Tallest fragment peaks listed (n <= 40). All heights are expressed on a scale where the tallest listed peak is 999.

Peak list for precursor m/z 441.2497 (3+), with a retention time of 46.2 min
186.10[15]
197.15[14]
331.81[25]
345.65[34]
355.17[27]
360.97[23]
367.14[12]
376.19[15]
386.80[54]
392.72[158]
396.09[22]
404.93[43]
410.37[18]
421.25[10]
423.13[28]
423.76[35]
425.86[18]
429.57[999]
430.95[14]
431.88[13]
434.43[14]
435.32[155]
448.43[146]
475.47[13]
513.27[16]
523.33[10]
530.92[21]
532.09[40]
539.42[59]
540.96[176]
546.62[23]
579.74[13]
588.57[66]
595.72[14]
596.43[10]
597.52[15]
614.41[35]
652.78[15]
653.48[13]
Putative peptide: QIGQSGHTIRPK
Reliability: very strong
Molecular formula: C56H96N20O17
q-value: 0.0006
Precursor neutral mass: 1320.727 Da
Marked peaks:
186.10[15] ?
197.15[14] ?
331.81[25] ?
345.65[34] ?
355.17[27] ?
360.97[23] ?
367.14[12] ?
376.19[15] ?
386.80[54] ?
392.72[158] b11³⁺ or y11-H2O³⁺
396.09[22] ?
404.93[43] y7²⁺
410.37[18] ?
421.25[10] ?
423.13[28] ?
423.76[35] ?
425.86[18] ?
429.57[999] ?
430.95[14] ?
431.88[13] ?
434.43[14] ?
435.32[155] parent-H2O³⁺
448.43[146] y8²⁺
475.47[13] ?
513.27[16] ?
523.33[10] ?
530.92[21] b10-H2O²⁺
532.09[40] ?
539.42[59] ?
540.96[176] y10²⁺
546.62[23] ?
579.74[13] ?
588.57[66] ?
595.72[14] ?
596.43[10] ?
597.52[15] ?
614.41[35] y5
652.78[15] ?
653.48[13] ?

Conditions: The digestion used trypsin. Instrument = LTQ Orbitrap; fragmentation = CID. MS2 resolution: low (0.5 m/z tolerance).